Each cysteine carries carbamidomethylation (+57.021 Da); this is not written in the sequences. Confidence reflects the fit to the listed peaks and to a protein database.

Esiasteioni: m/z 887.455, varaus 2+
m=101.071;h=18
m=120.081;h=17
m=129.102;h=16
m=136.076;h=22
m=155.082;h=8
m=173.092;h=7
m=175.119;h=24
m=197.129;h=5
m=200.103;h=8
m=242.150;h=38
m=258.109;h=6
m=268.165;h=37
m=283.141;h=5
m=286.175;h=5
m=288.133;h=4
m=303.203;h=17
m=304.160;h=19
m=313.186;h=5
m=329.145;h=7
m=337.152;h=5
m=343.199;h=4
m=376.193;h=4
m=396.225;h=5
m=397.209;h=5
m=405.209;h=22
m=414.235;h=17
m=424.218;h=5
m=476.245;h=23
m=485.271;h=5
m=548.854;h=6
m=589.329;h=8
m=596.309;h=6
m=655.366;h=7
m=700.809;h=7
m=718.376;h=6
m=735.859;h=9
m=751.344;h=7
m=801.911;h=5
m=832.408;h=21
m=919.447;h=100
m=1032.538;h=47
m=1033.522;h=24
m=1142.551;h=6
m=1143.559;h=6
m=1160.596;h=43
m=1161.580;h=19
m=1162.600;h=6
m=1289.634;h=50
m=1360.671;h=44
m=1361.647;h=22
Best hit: ATLQAEQLSNELATER
Assignment confidence: confident, 99%
Other contenders: -
Theoretical neutral mass: 1772.8905 Da
Cleavages seen: 14 of 15
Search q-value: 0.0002
Protein's organism: Mus musculus
Neutral mass: 1772.895 Da
Stretches of unproven order: A1-T2
Fragment annotation: imm. Q (101.071) | b2-H2O+ (155.082) | b2+ (173.092) | y1+ (175.119) | internal QA (200.103) | internal LQ (242.150) | internal EQ (258.109) | b3-H2O+ (268.165) | b3+ (286.175) | y2+ (304.160) | internal LQA (313.186) | internal QAE (329.145) | internal TLQ (343.199) | b4-H2O+ (396.225) | b4-NH3+ (397.209) | y3+ (405.209) | b4+ (414.235) | y4+ (476.245) | b5+ (485.271) | y5+ (589.329) | b6-H2O+ (596.309) | y6+ (718.376) | y13-H2O++ (735.859) | y7+ (832.408) | y8+ (919.447) | y9+ (1032.538) | y10-NH3+ (1143.559) | y10+ (1160.596) | y11+ (1289.634) | y12+ (1360.671)

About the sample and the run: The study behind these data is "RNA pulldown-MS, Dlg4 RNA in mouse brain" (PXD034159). The sample derives from Mus musculus. Recorded for this sample: material: brain lysate; extract: RNA pulldown eluate (biotin elution). Peptides were produced with trypsin as the protease. The data come from Q Exactive HF.